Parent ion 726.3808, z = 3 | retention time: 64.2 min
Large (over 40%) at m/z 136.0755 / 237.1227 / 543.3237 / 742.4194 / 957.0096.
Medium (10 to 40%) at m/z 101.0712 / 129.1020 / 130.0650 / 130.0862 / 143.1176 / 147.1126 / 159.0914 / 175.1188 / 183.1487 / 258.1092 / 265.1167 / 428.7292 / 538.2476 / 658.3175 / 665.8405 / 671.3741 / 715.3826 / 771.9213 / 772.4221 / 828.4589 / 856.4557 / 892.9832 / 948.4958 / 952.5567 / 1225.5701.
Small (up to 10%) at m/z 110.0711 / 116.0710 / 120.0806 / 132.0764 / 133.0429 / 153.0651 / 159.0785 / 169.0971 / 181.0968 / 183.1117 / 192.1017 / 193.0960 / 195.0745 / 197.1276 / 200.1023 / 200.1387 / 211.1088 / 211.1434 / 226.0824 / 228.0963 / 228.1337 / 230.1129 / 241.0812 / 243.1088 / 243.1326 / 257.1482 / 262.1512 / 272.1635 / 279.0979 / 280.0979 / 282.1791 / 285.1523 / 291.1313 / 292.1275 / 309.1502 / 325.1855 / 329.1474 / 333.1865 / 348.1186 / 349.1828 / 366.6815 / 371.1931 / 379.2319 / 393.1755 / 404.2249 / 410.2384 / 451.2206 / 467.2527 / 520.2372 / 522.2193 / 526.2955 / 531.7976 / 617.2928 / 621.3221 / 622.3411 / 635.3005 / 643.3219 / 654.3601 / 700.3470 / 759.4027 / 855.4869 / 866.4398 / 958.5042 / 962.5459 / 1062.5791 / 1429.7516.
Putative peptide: unassigned
Measured neutral mass: 2176.121 Da

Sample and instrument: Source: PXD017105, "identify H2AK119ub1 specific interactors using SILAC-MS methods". The sample comes from Homo sapiens. The sample: strain: HEK293T; material: nuclear extract pull-down; extract: mononucleosome pull-down, in-gel digest; bait: H2AK119ub1 mononucleosome and unmodified H2A mononucleosome mixed. Digest: trypsin. Instrument used: Q Exactive. Fragmentation used: HCD.